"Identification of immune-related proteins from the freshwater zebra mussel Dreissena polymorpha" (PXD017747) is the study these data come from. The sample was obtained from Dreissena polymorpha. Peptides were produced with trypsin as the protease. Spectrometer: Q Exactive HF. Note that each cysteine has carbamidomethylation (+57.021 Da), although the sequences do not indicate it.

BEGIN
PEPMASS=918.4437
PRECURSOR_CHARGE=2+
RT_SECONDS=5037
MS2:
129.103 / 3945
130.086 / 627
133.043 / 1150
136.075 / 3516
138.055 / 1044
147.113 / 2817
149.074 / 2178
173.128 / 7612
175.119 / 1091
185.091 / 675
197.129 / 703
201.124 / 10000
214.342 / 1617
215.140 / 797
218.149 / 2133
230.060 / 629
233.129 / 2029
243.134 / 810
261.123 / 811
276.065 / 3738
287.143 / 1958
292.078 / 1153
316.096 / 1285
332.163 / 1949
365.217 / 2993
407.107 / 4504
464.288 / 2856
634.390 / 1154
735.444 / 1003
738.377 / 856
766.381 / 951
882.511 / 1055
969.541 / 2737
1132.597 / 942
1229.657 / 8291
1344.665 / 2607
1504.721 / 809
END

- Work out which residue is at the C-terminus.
  Lysine, written K.

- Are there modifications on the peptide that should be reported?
  No modifications to list.

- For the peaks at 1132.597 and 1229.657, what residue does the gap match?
  They sit 97.060 apart, and that matches proline (P) (residue mass 97.053).

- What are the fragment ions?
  [(147.11, "y1"), (218.15, "y2"), (365.22, "y3"), (464.29, "y4"), (634.39, "y6"), (735.44, "y7"), (882.51, "y8"), (969.54, "y9"), (1132.60, "y10"), (1229.66, "y11"), (1344.67, "y12"), (1504.72, "y13"), (201.12, "b2"), (332.16, "b3"), (129.10, "y1-18"), (130.09, "y1-17"), (173.13, "a2"), (233.13, "internal-PY-28"), (261.12, "internal-PY"), (276.07, "internal-CD"), (292.08, "internal-MC"), (407.11, "internal-MCD"), (133.04, "immonium C(cam)"), (136.08, "immonium Y")]

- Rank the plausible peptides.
  SLMCDPYSFTGIVFAK
Confidence: confident

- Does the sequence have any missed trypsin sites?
  No site was missed.

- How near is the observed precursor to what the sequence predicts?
  The calculated m/z comes out at 918.4390, for an error of +5.2 ppm.

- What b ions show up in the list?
  b2 and b3.

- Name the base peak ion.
  Ion: b2. m/z: 201.124. Corresponds to the first 2 residues (SL), charge 1+.